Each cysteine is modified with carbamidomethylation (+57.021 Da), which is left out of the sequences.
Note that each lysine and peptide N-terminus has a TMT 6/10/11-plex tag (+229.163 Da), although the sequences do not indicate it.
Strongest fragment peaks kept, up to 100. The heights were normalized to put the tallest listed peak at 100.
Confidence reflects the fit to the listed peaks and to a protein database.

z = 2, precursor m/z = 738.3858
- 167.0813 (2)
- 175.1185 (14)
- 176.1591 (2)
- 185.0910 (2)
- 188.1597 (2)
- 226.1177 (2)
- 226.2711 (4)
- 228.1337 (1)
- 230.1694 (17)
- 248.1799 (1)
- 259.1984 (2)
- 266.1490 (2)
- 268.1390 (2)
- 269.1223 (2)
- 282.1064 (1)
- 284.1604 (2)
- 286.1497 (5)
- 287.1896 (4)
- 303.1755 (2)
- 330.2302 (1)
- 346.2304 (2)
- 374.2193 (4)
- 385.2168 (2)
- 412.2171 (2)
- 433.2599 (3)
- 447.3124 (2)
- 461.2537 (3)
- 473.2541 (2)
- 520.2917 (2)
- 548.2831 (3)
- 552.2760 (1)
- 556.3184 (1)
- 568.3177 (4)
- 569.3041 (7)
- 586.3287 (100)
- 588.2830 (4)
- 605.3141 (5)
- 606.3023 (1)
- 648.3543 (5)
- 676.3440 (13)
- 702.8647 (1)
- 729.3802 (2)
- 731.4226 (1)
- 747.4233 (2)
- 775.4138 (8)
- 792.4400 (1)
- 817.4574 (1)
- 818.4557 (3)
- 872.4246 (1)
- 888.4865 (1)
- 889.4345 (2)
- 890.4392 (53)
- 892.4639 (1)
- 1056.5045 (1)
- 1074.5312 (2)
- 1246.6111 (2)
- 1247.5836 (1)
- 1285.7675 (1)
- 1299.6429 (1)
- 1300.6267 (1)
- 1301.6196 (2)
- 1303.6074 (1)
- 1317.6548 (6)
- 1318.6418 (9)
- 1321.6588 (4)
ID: GSSSGAVDPSVQR
Confidence: very strong
Alternatives: n/a
Molecular formula: C57[13C]4H103N18[15N]O23
Calculated monoisotopic mass: 1474.7579 Da
Precursor error: -0.6 ppm
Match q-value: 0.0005
From protein: Sterol regulatory element-binding protein 2 (SREBF2, Q12772)
Protein positions: 78-90
Residues the ladder does not order: P9-S10
Peak labels:
  167.0813 internal-PS-H2O
  175.1185 y1
  185.0910 internal-PS
  228.1337 internal-VQ
  230.1694 intact tag
  259.1984 a1
  266.1490 internal-PSV-H2O
  284.1604 internal-PSV
  286.1497 y2-NH3
  287.1896 b1
  303.1755 y2
  346.2304 a2
  374.2193 b2
  385.2168 y3-NH3
  412.2171 internal-PSVQ
  433.2599 a3
  461.2537 b3
  520.2917 a4
  548.2831 b4
  568.3177 y5-H2O
  569.3041 y5-NH3
  586.3287 y5
  605.3141 b5
  676.3440 b6
  729.3802 parent-H2O 2+
  775.4138 b7
  872.4246 b8-H2O
  890.4392 b8
  1056.5045 b10-H2O
  1074.5312 b10

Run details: The sample originates from Homo sapiens. Recorded for this sample: strain: SaOS-2; material: osteosarcoma cells; tmt mix: MST4 overexpression and empty vector control, three replicates each. Digestion enzyme: trypsin. Mass spectrometer Orbitrap Fusion, fragmentation HCD.